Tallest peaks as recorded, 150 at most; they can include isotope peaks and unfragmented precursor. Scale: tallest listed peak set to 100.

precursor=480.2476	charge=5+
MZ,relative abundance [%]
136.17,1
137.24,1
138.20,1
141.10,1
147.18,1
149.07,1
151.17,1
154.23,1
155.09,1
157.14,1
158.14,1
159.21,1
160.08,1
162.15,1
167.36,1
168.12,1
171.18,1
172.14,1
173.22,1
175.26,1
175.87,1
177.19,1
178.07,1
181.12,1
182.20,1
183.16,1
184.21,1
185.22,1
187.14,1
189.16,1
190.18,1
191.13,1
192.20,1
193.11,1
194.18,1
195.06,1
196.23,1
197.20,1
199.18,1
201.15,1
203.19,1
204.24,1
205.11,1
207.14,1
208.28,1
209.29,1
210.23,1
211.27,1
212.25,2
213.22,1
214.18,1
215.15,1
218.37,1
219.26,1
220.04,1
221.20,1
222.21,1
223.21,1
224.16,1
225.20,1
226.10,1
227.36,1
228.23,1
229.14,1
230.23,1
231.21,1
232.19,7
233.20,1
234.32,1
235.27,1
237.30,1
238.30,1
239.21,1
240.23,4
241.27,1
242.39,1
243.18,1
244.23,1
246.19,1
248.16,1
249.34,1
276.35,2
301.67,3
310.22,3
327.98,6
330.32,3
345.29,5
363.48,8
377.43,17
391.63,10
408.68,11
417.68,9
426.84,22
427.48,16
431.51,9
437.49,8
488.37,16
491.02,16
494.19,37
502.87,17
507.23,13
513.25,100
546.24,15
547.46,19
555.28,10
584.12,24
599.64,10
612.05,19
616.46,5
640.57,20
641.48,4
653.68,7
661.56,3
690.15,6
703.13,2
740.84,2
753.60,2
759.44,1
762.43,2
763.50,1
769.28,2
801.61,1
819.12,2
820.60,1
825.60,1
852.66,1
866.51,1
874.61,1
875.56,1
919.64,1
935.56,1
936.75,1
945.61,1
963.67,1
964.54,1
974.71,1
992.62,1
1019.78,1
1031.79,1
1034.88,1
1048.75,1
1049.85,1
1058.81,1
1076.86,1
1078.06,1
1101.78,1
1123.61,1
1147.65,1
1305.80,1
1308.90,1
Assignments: 232.19 [y2 +GR], 426.84 [y7++], 584.12 [y10++ +ASR], 640.57 [y11++ +L], 690.15 [y12++ +V], 494.19 [y13+++ +T], 769.28 [y14++ +G], 513.25 [y14+++], 546.24 [y15+++ +V], 599.64 [y16+++ +C(+57.02)], 488.37 [b4], 301.67 [b5++ +N], 762.43 [b6 +C(+57.02)], 431.51 [b7++ +V], 616.46 [b11++], 330.32 [y3-NH3], 507.23 [y14-H2O+++], 363.48 [a3]
Likeliest peptide: FKDPNC(+57.02)VGTVLASRPH(+57.02)TLDGR
Confidence: 0.40
Alternative assignments: FKDPNC(+57.02)VGTVLASRPHTLD(+57.02)GR (0.20)
Precursor neutral mass: 2396.202 Da

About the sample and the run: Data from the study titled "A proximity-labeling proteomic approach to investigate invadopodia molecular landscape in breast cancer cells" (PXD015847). The sample originates from Homo sapiens. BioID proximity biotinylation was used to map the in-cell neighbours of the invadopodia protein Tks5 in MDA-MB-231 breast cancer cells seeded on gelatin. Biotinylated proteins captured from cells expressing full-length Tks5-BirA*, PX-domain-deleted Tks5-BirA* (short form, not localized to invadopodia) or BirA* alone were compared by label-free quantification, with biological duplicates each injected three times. enzyme=trypsin. These spectra were measured on LTQ Orbitrap Velos. Fragment masses are of low resolution, good to about 0.5 m/z.